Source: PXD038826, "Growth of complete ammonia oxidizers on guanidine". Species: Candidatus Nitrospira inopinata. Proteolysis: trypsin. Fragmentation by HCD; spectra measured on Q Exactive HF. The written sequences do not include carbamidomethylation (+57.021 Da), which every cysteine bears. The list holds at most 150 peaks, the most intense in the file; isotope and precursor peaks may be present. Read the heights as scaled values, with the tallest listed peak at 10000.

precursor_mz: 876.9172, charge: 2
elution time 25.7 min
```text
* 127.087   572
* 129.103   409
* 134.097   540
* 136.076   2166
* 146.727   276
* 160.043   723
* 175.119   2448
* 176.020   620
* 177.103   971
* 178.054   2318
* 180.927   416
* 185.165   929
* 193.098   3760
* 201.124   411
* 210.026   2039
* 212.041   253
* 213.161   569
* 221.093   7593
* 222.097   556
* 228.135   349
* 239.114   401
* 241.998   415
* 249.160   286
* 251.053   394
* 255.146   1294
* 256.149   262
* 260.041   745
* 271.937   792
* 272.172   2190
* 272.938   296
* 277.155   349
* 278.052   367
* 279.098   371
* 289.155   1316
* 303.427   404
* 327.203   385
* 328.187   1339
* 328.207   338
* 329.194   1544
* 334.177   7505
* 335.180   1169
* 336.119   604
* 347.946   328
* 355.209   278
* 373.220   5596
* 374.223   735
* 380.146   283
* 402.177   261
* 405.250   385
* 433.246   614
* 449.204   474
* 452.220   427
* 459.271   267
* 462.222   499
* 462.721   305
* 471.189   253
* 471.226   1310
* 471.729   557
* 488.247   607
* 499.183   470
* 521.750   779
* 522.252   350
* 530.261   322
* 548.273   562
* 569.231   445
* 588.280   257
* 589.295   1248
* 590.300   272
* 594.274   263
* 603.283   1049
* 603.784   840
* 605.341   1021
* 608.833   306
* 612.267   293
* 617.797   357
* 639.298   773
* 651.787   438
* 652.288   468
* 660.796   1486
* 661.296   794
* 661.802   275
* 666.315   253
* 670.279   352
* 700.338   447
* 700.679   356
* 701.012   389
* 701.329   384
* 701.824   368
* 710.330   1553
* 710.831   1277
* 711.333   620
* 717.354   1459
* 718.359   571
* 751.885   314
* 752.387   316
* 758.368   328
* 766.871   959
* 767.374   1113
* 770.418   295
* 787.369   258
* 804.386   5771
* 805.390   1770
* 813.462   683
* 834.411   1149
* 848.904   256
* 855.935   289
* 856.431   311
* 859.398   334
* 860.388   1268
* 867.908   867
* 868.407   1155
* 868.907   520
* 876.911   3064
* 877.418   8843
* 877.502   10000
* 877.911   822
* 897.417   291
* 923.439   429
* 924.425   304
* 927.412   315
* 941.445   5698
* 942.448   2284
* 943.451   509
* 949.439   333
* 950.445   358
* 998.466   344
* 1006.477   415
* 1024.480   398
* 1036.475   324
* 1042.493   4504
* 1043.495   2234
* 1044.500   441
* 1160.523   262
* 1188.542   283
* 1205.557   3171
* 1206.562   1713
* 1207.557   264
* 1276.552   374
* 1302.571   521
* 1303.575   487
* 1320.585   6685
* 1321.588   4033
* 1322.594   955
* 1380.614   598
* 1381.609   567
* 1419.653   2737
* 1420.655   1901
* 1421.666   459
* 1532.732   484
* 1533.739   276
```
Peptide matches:
  GYLVDYTHSQTDTPR [99%]
PTMs: none
Elemental formula: C76H113N21O27
Monoisotopic mass: 1751.8115 Da
Precursor error: +4.8 ppm
Bond coverage: 13 of 14
Protein's organism: Candidatus Nitrospira
Neutral mass: 1751.820 Da
Termini: one end was not made by the enzyme
Order not fixed by the main ion series: G1-Y2
Matched peaks: 136.076 (imm Y), 175.119 (y1), 185.165 (LV-CO internal), 193.098 (a2), 213.161 (LV internal), 221.093 (b2), 222.097 (b2 13C), 239.114 (TH internal), 249.160 (YL-CO internal), 255.146 (y2-NH3), 256.149 (y2-NH3 13C), 272.172 (y2), 277.155 (YL internal), 279.098 (DY internal), 328.187 (LVD internal), 334.177 (b3), 335.180 (b3 13C), 355.209 (y3-H2O), 373.220 (y3), 374.223 (y3 13C), 380.146 (DYT internal), 402.177 (YTH internal), 405.250 (a4), 433.246 (b4), 462.222 (y8-H2O++), 462.721 (y8-H2O++ 13C), 471.226 (y8++), 471.729 (y8++ 13C), 488.247 (y4), 521.750 (y9++), 522.252 (y9++ 13C), 530.261 (b5-H2O), 548.273 (b5), 589.295 (y5), 590.300 (y5 13C), 594.274 (y10-H2O++), 603.283 (y10++), 603.784 (y10++ 13C), 651.787 (y11-H2O++), 652.288 (y11-NH3++), 660.796 (y11++), 661.296 (y11++ 13C), 661.802 (y11++ 13C2), 701.329 (y12-H2O++), 710.330 (y12++), 710.831 (y12++ 13C), 711.333 (y12++ 13C2), 717.354 (y6), 718.359 (y6 13C), 766.871 (y13++), 767.374 (y13++ 13C), 804.386 (y7), 805.390 (y7 13C), 867.908 (precursor-H2O++), 868.407 (precursor-NH3++), 868.907 (precursor-NH3++ 13C), 876.911 (precursor++), 923.439 (y8-H2O), 924.425 (y8-NH3), 941.445 (y8), 942.448 (y8 13C), 943.451 (y8 13C2), 949.439 (b8), 950.445 (b8 13C), 1024.480 (y9-H2O), 1036.475 (b9), 1042.493 (y9), 1043.495 (y9 13C), 1044.500 (y9 13C2), 1205.557 (y10), 1206.562 (y10 13C), 1207.557 (y10 13C2), 1302.571 (y11-H2O), 1303.575 (y11-H2O 13C), 1320.585 (y11), 1321.588 (y11 13C), 1322.594 (y11 13C2), 1380.614 (b12), 1381.609 (b12 13C), 1419.653 (y12), 1420.655 (y12 13C), 1421.666 (y12 13C2), 1532.732 (y13), 1533.739 (y13 13C)